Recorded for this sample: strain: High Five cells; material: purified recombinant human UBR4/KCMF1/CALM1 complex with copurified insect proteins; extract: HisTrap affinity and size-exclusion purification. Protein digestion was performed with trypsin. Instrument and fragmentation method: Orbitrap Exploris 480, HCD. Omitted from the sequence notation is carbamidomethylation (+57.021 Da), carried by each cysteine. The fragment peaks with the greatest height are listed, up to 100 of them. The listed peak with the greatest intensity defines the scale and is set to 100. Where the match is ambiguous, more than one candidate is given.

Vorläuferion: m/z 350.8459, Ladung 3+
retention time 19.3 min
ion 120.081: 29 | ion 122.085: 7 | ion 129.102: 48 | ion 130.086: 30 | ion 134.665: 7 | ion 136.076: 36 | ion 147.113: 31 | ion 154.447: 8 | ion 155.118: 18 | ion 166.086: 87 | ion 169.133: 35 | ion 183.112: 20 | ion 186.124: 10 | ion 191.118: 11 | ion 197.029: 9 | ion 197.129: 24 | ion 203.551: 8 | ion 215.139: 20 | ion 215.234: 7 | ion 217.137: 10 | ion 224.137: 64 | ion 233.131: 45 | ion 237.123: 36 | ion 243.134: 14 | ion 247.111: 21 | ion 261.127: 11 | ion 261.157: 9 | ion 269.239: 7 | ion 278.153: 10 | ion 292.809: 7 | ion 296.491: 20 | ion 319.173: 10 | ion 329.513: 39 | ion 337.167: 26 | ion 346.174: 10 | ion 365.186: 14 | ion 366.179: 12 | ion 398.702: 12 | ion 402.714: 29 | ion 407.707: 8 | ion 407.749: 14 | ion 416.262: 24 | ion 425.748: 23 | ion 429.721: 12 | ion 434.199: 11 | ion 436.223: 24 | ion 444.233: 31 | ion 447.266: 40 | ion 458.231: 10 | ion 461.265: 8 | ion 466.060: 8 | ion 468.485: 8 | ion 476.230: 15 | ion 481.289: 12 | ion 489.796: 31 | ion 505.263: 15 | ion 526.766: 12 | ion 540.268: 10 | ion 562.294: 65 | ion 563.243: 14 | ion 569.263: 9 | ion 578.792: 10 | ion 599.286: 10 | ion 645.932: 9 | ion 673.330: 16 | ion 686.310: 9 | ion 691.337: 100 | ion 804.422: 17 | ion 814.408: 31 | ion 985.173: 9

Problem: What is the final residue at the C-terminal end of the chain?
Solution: It is lysine (K).

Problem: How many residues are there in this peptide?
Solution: 9 residues in total.

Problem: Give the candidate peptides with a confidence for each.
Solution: VM(+15.99)LEDGRSK
Probability correct: 99%
Competing matches: nothing close

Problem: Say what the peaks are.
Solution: y(6) 691.337; y(5) 562.294; y(4)++ 224.137; y(1)-H2O 129.102; y(4) 447.266; precursor-CH4SO+++ 329.513; y(1) 147.113; y(8)-CH4SO++ 444.233; y(1)-NH3 130.086; y(7)++ 402.714; y(6)-H2O++ 337.167; b(2) 247.111; b(2)-CH4SO 183.112; y(7) 804.422; y(6)-H2O 673.330; y(8)++ 476.230; b(5)-CH4SO 540.268; y(6)++ 346.174

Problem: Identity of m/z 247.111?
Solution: You are looking at b(2) at m/z 247.111, which corresponds to the first 2 residues (VM), charge 1+.

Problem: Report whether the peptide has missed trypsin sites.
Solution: 1 skipped, after R7.

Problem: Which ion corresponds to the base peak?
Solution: m/z 691.337 = y(6); the last 6 residues (EDGRSK), charge 1+.

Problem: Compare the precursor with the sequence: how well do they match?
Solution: The computed m/z is 350.8465; the error is therefore -1.6 ppm.